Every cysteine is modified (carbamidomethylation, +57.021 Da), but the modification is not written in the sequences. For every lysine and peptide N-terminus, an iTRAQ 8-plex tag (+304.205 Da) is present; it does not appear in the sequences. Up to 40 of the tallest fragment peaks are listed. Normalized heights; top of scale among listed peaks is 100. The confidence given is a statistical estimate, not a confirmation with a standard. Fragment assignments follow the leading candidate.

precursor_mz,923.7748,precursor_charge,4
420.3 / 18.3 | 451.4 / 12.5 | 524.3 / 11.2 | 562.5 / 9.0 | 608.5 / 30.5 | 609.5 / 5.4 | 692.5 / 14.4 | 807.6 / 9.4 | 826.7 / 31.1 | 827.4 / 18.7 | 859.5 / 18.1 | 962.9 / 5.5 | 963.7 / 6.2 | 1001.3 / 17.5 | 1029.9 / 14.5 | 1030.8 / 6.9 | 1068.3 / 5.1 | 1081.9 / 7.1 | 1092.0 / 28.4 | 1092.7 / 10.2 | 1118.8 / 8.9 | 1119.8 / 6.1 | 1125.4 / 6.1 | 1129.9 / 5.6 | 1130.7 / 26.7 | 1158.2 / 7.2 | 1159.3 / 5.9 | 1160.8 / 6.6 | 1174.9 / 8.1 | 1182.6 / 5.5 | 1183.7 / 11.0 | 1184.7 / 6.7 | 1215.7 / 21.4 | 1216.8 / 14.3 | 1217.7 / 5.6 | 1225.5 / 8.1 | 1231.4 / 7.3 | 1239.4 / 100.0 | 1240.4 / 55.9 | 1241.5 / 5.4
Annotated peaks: y1 +K (451.4) | y3 +LQ (692.5) | y4 +D (807.6) | y7 +PLT (1118.8) | y8 +P (1215.7) | y8 2+ (608.5) | y26 3+ (1092.0) | b1 +D (420.3) | b16 2+ (1068.3) | b17 2+ +N (1125.4) | b18 2+ +V (1174.9) | b19 2+ +E (1239.4) | b19 3+ (826.7) | y2-NH3 (562.5) | y7 isotope (1119.8) | y8 isotope (1216.8)
Peptide call: DLPRPSEVNETILRPLNVEPPLTDLQK
Assignment confidence: 90%
Modified residues: only the fixed ones; Calculated mass: 3691.0770 Da; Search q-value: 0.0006; Measured neutral mass: 3691.070 Da

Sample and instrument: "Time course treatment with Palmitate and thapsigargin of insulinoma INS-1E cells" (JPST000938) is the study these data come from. The analysed material came from Rattus rattus. Proteins were subjected to digestion with trypsin. MS/MS on LTQ Orbitrap Velos, fragmentation by CID. Low-resolution MS/MS; allow 0.5 m/z on fragment masses.